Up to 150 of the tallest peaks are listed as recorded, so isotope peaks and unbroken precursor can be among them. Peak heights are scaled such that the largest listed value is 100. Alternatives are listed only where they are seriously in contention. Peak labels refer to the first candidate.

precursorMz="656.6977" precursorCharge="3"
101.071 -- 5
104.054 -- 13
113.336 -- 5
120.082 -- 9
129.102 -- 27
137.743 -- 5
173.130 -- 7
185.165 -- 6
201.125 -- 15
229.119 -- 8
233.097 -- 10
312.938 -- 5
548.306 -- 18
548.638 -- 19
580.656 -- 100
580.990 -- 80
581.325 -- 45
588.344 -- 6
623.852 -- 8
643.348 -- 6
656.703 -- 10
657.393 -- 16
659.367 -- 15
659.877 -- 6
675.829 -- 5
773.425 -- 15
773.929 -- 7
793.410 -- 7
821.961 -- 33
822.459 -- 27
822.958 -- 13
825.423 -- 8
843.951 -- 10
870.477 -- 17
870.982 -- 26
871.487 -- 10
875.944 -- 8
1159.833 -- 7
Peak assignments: y11 2+ = 623.852 | y12 2+ = 659.367 | y14 2+ = 773.425 | y15 2+ = 821.961 | y15 3+ = 548.306 | y16 2+ = 870.477 | y16 3+ = 580.656 | b2 = 229.119 | b8 = 793.410 | a2 = 201.125 | immonium F = 120.082 | y15 3+ M+1 = 548.638 | y16 3+ M+1 = 580.990 | y16 3+ M+2 = 581.325 | y14 2+ M+1 = 773.929 | y15 2+ M+1 = 822.459 | y15 2+ M+2 = 822.958 | y16 2+ M+1 = 870.982 | y16 2+ M+2 = 871.487
Rank 1: EVPPDIAAEVGAVREFLR [0.90]
Mods: none; Calculated mass: 1967.0476 Da; Precursor error: +12.0 ppm; Bond coverage: 6 of 17; Observed mass: 1967.071 Da; Residues whose order the peaks leave open: E1-V2, D5-I6, E9-R18

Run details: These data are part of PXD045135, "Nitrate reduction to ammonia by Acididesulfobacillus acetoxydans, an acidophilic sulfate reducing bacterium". Species of origin: Acididesulfobacillus acetoxydans. Experimental condition: strain: DSM 29876; material: cells; medium: anoxic basal medium with glycerol and yeast extract; time: mid-exponential phase; treatment: nitrate as electron acceptor (20 mM nitrate). The digest was prepared with trypsin. The peptide ions were fragmented by HCD; the mass spectrometer was Orbitrap Exploris 480.